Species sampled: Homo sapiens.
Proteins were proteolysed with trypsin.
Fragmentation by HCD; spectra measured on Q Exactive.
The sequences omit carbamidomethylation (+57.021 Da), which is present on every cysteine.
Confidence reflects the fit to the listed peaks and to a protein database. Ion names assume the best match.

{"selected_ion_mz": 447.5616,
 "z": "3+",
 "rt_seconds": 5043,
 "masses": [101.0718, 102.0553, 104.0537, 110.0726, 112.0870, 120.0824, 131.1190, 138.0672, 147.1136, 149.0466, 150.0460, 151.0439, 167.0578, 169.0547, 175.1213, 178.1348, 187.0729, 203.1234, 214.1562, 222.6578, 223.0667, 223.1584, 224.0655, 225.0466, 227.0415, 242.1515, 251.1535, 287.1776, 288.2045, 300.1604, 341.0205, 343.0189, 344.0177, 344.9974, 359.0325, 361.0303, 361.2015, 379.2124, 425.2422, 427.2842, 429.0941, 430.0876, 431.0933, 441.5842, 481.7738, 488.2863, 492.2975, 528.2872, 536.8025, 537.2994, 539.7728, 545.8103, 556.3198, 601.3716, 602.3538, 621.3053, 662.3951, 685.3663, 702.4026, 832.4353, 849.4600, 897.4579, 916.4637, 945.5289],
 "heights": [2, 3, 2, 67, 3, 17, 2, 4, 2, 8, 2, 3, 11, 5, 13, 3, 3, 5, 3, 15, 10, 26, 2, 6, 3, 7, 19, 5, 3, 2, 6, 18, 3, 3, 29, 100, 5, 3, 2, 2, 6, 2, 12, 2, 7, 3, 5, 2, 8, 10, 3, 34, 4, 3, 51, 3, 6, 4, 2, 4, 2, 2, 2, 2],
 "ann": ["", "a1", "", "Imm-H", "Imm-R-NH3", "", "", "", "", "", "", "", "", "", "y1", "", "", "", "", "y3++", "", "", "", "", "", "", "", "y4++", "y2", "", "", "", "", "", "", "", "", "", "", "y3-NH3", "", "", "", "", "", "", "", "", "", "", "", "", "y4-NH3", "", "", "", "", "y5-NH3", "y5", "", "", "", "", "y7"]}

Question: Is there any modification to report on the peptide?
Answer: No, nothing to report.

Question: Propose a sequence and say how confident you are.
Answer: EEHDKEERIR [0.99]